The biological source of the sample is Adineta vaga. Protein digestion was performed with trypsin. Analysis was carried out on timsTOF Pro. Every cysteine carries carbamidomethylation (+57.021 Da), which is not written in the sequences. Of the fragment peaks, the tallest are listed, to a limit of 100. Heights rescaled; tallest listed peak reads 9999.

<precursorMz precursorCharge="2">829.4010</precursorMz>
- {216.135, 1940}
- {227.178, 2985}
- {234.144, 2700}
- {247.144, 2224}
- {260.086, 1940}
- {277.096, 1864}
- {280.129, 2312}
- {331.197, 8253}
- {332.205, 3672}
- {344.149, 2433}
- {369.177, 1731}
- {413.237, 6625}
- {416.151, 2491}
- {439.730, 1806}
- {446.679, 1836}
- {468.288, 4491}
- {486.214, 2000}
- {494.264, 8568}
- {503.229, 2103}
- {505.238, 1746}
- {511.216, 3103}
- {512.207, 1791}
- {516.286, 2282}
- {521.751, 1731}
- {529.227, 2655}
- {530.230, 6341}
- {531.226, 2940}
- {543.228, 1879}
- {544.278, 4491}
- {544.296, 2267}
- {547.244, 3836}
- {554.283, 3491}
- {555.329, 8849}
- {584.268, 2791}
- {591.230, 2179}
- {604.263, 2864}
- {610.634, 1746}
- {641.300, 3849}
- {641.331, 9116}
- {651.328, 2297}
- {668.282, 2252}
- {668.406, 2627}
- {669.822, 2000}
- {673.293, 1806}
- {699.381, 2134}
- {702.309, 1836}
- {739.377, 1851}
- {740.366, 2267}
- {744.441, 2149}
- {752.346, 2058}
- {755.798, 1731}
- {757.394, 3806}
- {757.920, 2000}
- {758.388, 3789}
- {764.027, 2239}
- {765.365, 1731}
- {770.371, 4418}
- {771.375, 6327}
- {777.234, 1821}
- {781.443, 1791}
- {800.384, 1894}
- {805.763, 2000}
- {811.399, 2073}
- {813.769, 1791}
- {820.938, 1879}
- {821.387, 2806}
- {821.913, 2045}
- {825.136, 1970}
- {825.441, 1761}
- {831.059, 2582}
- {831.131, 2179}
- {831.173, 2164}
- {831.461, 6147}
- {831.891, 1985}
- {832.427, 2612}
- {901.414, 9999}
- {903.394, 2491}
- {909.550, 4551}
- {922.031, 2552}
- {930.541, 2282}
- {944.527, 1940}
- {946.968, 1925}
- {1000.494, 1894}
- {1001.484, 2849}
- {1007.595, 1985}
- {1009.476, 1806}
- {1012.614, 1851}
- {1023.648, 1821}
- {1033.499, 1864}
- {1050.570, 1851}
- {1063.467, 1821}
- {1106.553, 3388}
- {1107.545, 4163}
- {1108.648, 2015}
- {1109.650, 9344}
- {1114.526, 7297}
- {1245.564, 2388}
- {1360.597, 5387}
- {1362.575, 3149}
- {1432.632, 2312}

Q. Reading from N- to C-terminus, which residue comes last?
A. Lysine, symbol K.

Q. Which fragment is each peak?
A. 234.144 = y2, 331.197 = y3, 494.264 = y4, 641.331 = y5, 770.371 = y6, 901.414 = y7, 1000.494 = y8, 1114.526 = y9, 1245.564 = y10, 1360.597 = y11, 227.178 = b2, 413.237 = b4, 544.278 = b5, 757.394 = b7, 216.135 = y2-18, 641.300 = b6-17, 739.377 = b7-18, 740.366 = b7-17, 516.286 = a5

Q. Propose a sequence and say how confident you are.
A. LLADMNVMEFYPSK (prob. 99%)

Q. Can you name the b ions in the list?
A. b2, b4, b5 and b7.

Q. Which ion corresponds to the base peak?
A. m/z 901.414 = y7; the last 7 residues (MEFYPSK), charge 1+.